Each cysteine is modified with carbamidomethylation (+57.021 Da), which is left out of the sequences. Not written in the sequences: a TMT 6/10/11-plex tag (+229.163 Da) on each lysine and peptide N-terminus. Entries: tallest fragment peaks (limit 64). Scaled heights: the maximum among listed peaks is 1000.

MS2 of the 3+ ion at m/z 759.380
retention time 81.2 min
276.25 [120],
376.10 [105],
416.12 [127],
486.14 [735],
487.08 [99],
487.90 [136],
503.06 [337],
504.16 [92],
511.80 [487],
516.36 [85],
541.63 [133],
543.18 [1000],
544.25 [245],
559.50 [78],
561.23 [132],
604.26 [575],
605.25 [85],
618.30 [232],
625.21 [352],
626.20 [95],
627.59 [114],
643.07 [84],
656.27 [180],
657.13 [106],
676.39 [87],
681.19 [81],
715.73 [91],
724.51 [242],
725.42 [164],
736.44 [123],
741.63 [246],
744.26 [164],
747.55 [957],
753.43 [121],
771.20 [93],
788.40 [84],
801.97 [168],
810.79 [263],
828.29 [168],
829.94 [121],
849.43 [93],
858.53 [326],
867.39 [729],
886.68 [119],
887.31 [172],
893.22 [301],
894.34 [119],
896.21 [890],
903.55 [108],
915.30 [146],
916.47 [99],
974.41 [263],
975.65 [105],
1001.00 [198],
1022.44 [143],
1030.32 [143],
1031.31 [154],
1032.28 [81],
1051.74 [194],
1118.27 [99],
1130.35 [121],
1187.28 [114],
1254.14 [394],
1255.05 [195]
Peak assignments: 486.14 [y4] | 543.18 [y5 +G] | 656.27 [y6 +L] | 828.29 [y8 +GD] | 915.30 [y9 +S] | 1030.32 [y10 +D] | 416.12 [b2 +SV] | 503.06 [b3 +S] | 604.26 [b4 +T] | 974.41 [b8] | 1031.31 [b9 +G] | 559.50 [b10(2+) +S] | 681.19 [b12(2+) +QD] | 810.79 [b15(2+) +SGD] | 867.39 [b16(2+) +L] | 896.21 [b17(2+) +G] | 1001.00 [b19(2+) +PL] | 715.73 [b13-H2O(2+)] | 801.97 [b15-H2O(2+)] | 858.53 [b16-H2O(2+)] | 788.40 [y16(2+) or b6] | 487.08 [y4 13C] | 504.16 [b3 13C] | 544.25 [y5 13C] | 605.25 [b4 13C] | 916.47 [y9 13C] | 1032.28 [b9 13C]
Proposed sequence: SVSTPSDAGSQDSGDLGPLTR (confident)
Formula: C90[13C]4H155N26[15N]O38
Monoisotopic mass: 2275.1131 Da
Share of listed intensity explained: 52%
Bonds covered: 13 of 20
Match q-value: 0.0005
Order taken from the database: S1-V2, P5-A8, G14-D15, P18-L19, T20-R21

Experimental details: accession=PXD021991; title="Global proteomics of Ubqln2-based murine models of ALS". Species in the dataset: Homo sapiens and Mus musculus. Urea lysis, reduction/alkylation, methanol-chloroform precipitation, LysC/trypsin digestion, TMT10-plex labelling, basic-pH reversed-phase fractionation (12 fractions), nanoLC C18 with SPS-MS3 on an Orbitrap Fusion. The sample: material: hippocampus; tmt channels: Ubqln2 knockout and wild type littermates mixed; method: TMT10-plex SPS-MS3, Orbitrap Fusion; fraction: 8. Protease for the digest: trypsin. The fragmentation method was CID. Fragments were measured at unit resolution, so match them within 0.5 m/z.